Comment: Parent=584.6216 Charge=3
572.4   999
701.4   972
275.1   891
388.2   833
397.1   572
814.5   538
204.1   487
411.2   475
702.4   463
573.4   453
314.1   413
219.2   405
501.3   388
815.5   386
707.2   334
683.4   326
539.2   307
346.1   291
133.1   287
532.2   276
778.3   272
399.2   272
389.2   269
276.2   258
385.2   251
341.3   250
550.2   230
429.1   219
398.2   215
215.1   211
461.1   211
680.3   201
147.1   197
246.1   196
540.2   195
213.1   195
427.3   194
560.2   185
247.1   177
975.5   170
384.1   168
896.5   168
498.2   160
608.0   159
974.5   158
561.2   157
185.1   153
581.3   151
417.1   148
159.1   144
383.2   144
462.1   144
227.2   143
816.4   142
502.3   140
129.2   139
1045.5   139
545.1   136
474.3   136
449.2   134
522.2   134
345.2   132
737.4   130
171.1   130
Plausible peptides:
1. VFDSEEAC[Carbamidomethyl]LEAILAGK	99%
Molecular formula: C76H122N18O27S
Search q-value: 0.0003
Protein match: Dihydroxy-acid dehydratase (ilvD, Q11AD1)
Location: 410-425
Neutral mass: 1750.843 Da
Order taken from the database: V1-S4
Peaks accounted for: y6 572.4, y7 701.4, y3 275.1, y4 388.2, y8 814.5, y2 204.1, y7 iso1 702.4, y6 iso1 573.4, a2 219.2, y5 501.3, b6 707.2, b7 778.3, y4 iso1 389.2, a5 550.2, y1 147.1, b5-H2O 560.2, y9 974.5, y5 iso1 502.3, y10 1045.5, b4 449.2

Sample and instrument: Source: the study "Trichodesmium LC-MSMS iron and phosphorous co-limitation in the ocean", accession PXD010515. Sample from Trichodesmium erythraeum IMS101. Recorded for this sample: strain: IMS101. Proteins were proteolysed with trypsin. The experiment used Orbitrap Fusion as its mass spectrometer. Low-resolution MS/MS; allow 0.5 m/z on fragment masses.